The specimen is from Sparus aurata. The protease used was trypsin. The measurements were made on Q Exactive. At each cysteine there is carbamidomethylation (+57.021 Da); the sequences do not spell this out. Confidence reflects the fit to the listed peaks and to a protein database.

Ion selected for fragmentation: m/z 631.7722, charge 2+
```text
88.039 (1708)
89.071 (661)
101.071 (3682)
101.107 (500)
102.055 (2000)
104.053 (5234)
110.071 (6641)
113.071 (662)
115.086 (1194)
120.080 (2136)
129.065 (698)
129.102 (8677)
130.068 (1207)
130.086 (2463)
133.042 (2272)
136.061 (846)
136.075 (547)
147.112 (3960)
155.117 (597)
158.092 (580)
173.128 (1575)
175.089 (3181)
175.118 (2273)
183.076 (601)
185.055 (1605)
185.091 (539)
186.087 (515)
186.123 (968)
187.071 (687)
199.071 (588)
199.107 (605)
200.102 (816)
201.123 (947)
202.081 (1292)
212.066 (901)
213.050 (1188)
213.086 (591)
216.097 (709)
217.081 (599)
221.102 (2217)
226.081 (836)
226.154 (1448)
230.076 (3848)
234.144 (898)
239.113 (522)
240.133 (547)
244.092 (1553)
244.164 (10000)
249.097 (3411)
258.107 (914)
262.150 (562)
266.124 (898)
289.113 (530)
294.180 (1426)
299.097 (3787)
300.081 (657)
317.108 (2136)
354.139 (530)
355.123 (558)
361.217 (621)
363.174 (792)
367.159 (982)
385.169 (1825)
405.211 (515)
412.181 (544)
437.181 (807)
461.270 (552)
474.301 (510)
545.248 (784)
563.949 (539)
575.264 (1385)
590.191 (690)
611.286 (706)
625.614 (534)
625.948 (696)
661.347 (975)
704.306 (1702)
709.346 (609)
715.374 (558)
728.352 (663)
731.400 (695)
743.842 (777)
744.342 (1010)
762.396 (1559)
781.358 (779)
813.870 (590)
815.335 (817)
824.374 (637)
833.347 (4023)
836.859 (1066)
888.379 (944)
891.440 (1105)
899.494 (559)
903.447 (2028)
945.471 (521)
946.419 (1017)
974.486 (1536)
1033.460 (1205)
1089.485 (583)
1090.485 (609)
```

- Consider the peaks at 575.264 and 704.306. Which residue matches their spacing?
  The spacing comes out at 129.042. That corresponds to glutamate (E), residue mass 129.043.

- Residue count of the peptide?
  The peptide is 11 residues long.

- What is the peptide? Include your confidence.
  DNSIEESEDPK
Assignment confidence: 0.99

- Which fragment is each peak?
  244.164 → y2
129.102 → y1-H2O
833.347 → y7
147.112 → y1
230.076 → b2
299.097 → b3-H2O
130.086 → y1-NH3
317.108 → b3
102.055 → immonium E
88.039 → a1
704.306 → y6
226.154 → y2-H2O
575.264 → y5
202.081 → a2
1033.460 → y9
213.050 → b2-NH3
212.066 → b2-H2O
815.335 → y7-H2O
300.081 → b3-NH3
412.181 → b4-H2O
289.113 → a3
101.107 → immonium K